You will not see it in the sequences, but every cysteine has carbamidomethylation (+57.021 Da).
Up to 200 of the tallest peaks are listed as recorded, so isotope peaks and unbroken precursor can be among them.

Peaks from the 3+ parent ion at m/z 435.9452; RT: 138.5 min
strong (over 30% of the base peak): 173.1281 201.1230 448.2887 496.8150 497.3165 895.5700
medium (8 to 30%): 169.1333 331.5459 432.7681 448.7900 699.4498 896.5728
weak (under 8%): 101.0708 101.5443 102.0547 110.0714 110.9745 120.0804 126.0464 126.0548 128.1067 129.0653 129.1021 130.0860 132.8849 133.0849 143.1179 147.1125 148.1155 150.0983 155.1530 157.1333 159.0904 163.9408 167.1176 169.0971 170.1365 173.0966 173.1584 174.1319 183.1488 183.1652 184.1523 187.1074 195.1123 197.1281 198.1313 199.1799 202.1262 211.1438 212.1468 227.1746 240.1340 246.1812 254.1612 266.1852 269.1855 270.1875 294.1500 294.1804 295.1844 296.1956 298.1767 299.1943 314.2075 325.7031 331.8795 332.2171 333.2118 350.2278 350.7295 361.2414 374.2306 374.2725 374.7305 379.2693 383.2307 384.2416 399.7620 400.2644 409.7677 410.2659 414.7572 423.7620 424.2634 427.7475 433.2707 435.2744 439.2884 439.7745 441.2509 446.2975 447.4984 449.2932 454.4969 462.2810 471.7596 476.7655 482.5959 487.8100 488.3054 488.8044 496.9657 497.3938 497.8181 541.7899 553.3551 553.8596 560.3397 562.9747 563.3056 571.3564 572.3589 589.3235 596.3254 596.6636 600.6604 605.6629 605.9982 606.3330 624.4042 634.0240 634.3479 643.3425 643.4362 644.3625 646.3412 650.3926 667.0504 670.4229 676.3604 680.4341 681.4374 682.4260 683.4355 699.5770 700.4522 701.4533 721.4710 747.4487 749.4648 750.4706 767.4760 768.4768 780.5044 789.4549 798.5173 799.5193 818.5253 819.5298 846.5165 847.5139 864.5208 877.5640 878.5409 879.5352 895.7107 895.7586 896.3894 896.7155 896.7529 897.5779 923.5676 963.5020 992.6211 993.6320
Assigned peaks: 129.1021 y1-H2O, 130.0860 y1-NH3, 147.1125 y1, 148.1155 y1 iso1, 167.1176 PP-CO internal, 169.0971 SV-H2O internal, 169.1333 PV-CO internal, 170.1365 PV-CO internal iso1, 173.1281 a2, 174.1319 a2 iso1, 183.1488 IP-CO internal, 184.1523 IP-CO internal iso1, 187.1074 SV internal, 195.1123 PP internal, 197.1281 PV internal, 198.1313 PV internal iso1, 199.1799 LI-CO internal, 201.1230 b2, 202.1262 b2 iso1, 211.1438 IP internal, 212.1468 IP internal iso1, 227.1746 LI internal, 246.1812 y2, 254.1612 PR internal, 294.1804 PPV internal, 295.1844 PPV internal iso1, 296.1956 b3-H2O, 314.2075 b3, 331.5459 y9(3+), 331.8795 y9(3+) iso1, 332.2171 y9(3+) iso2, 333.2118 y3, 350.2278 y6(2+), 350.7295 y6(2+) iso1, 399.7620 y7(2+), 400.2644 y7(2+) iso1, 439.2884 y8-H2O(2+), 439.7745 y8-NH3(2+), 446.2975 y4, 448.2887 y8(2+), 448.7900 y8(2+) iso1, 449.2932 y8(2+) iso2, 487.8100 y9-H2O(2+), 488.3054 y9-NH3(2+), 488.8044 y9-NH3(2+) iso1, 496.8150 y9(2+), 497.3165 y9(2+) iso1, 497.8181 y9(2+) iso2, 553.3551 y10(2+), 553.8596 y10(2+) iso1, 571.3564 b11-H2O(2+), 650.3926 PVPRIS internal, 681.4374 y6-H2O, 682.4260 y6-NH3, 683.4355 y6-NH3 iso1, 699.4498 y6, 700.4522 y6 iso1, 701.4533 y6 iso2, 780.5044 y7-H2O, 798.5173 y7, 799.5193 y7 iso1, 877.5640 y8-H2O, 878.5409 y8-NH3, 895.5700 y8, 992.6211 y9, 993.6320 y9 iso1
Proposed peptide: SLIPPVPRISVK - near certain
Molecular formula: C61H108N16O15
Theoretical neutral mass: 1304.8180 Da
Share of listed intensity explained: 85%
Bonds covered: 9 of 11
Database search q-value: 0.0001
Organism: Homo sapiens
Residues whose order the peaks leave open: S1-L2, P7-R8

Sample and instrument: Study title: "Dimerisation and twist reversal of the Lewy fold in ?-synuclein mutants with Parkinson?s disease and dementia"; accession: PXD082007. The analysed material came from Homo sapiens. Recorded for this sample: material: brain; extract: sarkosyl-insoluble fraction; method: label-free LC-MS/MS, Q Exactive Plus. Proteolytic enzyme: trypsin. Ions fragmented via HCD.